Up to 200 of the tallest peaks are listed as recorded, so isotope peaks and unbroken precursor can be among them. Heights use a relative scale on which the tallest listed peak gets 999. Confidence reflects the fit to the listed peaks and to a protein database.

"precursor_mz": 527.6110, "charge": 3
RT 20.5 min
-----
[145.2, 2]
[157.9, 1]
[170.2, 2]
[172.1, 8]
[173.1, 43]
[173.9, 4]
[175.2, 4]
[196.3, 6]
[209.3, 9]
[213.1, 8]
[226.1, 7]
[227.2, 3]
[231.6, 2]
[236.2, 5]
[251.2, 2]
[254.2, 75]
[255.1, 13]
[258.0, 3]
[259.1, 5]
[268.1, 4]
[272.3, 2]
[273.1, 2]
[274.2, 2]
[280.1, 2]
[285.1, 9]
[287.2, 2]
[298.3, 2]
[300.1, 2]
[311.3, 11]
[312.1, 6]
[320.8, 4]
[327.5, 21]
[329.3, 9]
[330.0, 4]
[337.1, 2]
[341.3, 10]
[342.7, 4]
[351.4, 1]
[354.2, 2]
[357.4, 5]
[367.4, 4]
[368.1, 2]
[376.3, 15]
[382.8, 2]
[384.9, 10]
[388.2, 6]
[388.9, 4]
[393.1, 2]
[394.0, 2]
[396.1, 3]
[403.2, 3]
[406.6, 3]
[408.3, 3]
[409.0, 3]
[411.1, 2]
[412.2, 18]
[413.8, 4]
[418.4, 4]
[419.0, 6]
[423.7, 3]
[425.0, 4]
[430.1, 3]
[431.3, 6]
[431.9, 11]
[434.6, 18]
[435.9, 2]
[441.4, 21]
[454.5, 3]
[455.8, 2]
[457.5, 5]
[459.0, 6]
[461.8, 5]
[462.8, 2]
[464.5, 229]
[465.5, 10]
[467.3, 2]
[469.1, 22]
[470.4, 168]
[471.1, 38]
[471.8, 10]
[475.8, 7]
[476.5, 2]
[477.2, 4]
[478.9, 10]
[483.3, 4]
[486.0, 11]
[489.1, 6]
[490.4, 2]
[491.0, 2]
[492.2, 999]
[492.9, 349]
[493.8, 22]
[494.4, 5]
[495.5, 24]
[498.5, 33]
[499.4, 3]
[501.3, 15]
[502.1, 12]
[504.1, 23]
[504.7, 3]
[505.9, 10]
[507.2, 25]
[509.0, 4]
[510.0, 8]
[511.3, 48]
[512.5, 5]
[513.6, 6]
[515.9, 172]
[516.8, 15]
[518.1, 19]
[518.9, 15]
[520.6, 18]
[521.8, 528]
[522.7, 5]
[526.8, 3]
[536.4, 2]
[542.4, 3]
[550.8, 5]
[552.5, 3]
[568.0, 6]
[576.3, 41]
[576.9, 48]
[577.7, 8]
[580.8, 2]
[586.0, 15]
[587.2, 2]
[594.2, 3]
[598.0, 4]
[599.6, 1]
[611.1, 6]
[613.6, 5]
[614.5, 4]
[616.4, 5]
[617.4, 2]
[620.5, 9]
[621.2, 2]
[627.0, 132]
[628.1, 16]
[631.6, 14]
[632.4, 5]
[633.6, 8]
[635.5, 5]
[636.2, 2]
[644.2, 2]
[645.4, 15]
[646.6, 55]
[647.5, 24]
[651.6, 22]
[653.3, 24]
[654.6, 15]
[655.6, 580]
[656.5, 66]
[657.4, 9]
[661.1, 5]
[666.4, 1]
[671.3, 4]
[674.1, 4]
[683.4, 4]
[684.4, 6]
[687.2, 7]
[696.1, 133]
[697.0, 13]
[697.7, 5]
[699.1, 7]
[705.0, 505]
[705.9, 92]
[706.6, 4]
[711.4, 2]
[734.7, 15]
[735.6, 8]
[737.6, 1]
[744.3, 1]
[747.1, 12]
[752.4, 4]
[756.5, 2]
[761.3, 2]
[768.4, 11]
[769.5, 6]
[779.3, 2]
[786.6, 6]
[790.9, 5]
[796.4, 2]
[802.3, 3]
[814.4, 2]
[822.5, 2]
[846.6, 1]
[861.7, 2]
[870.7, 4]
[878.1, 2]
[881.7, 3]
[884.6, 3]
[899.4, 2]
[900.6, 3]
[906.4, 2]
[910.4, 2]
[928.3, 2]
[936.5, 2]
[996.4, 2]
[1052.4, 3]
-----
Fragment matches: b2 = 173.1; b3-H2O = 254.2; y7^2 = 441.4; y13-H2O^3 or b10^2 = 464.5; y13^3 = 470.4; y14^3 = 504.1; b6-H2O = 511.3; y4 = 515.9; y4 isotope = 516.8; precursor-H2O^3 = 521.8; y10^2 = 576.3; y11^2 = 627.0; y5 = 653.3; y12^2 = 655.6; y13-H2O^2 or y13-NH3^2 = 696.1; y13^2 = 705.0
Possible sequences: {"ATVGTVGNLDHQNVR": "very strong"}
Elemental formula: C65H109N23O23; Matched intensity: 50%; Bonds covered: 8 of 14; Protein match: Large ribosomal subunit protein uL2 (rplB, A0AAC9W2M6); Organism: Eubacterium limosum; Neutral mass: 1579.811 Da; Stretches of unproven order: V6-N8, L9-D10, Q12-R15

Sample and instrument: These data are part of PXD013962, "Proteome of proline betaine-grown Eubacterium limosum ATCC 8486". organism=Eubacterium limosum. The sample: strain: ATCC 8486; material: cells; medium: defined medium with 50 mM proline betaine; treatment: growth substrate proline betaine. The protease used was trypsin. Run on Orbitrap Fusion. Fragments were measured at unit resolution, so match them within 0.5 m/z.